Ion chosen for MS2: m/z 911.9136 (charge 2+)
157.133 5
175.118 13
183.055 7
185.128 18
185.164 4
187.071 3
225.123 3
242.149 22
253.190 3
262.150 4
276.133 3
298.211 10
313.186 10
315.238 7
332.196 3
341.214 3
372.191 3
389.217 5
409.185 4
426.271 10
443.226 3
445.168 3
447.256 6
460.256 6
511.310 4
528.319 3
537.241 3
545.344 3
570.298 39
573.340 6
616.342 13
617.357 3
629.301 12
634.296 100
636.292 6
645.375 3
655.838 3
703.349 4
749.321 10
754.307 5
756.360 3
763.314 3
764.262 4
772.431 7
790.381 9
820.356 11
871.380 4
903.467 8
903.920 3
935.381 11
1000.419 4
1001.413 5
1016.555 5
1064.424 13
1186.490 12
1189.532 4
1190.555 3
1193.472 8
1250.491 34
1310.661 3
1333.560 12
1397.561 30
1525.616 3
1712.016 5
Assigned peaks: 175.12 y1 | 262.15 y2 | 409.19 y3 | 537.24 y5 | 634.30 y6 | 749.32 y7 | 820.36 y8 | 935.38 y9 | 1064.42 y10 | 1193.47 y11 | 1250.49 y12 | 1397.56 y13 | 1525.62 y14 | 763.31 y14^2 | 185.13 b2 | 298.21 b3 | 426.27 b4 | 573.34 b5 | 1189.53 b11 | 570.30 y6-CH4SO | 756.36 y8-CH4SO | 1186.49 y12-CH4SO | 1333.56 y13-CH4SO | 754.31 y14-H2O^2 | 157.13 a2 | 545.34 a5 | 187.07 GE internal | 242.15 LQ internal | 276.13 QF internal | 313.19 ALQ internal | 389.22 LQF internal | 460.26 ALQF internal
Candidate: LALQFGEEDADPGAM(+15.99)SR, 99%
Mods: oxidation on M15 | Theoretical neutral mass: 1821.8203 Da | Precursor mass error: -4.2 ppm | Matched intensity: 73% | Bonds covered: 14 of 16 | Species: Homo sapiens | Order not fixed by the main ion series: L1-A2, G13-A14

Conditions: Sample organism: Homo sapiens. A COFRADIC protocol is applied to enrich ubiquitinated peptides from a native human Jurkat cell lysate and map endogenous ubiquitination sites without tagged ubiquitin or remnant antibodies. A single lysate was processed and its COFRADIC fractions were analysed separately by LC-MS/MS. Recorded for this sample: run type: fraction series; strain: Jurkat; material: cell lysate; extract: ubiquitinated peptides (COFRADIC enrichment); method: Q Exactive. Fragmentation used: HCD.